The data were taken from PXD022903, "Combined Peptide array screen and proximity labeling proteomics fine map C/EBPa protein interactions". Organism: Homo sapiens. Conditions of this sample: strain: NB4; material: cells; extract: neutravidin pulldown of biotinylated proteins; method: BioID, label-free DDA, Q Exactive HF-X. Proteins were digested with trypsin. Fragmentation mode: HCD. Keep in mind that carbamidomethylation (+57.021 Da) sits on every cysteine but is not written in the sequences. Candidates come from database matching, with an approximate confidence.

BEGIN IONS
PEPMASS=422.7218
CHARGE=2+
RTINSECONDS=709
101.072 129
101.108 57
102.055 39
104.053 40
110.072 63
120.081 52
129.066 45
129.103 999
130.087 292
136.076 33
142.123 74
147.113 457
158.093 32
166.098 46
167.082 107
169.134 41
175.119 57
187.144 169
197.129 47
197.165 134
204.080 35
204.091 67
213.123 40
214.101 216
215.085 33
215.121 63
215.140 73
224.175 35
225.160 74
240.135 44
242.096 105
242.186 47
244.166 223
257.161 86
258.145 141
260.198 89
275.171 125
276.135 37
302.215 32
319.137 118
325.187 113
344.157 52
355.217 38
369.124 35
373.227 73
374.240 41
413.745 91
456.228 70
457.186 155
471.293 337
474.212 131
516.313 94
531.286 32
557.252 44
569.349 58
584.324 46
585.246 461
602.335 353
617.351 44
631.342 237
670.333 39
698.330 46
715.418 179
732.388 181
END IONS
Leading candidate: QMS[Dehydrated]GAQIK
ID confidence: 0.85
Lower-ranked matches: something unlisted 0.15
Modifications: dehydration on S3
Ion assignments: 101.072: a1 | 101.108: imm. K | 104.053: imm. M | 129.103: y1-H2O | 130.087: y1-NH3 | 147.113: y1 | 242.096: b2-H2O | 242.186: y2-H2O | 260.198: y2 | 369.124: b4-NH3 | 457.186: b5 | 516.313: y5 | 557.252: a6 | 585.246: b6 | 670.333: a7 | 698.330: b7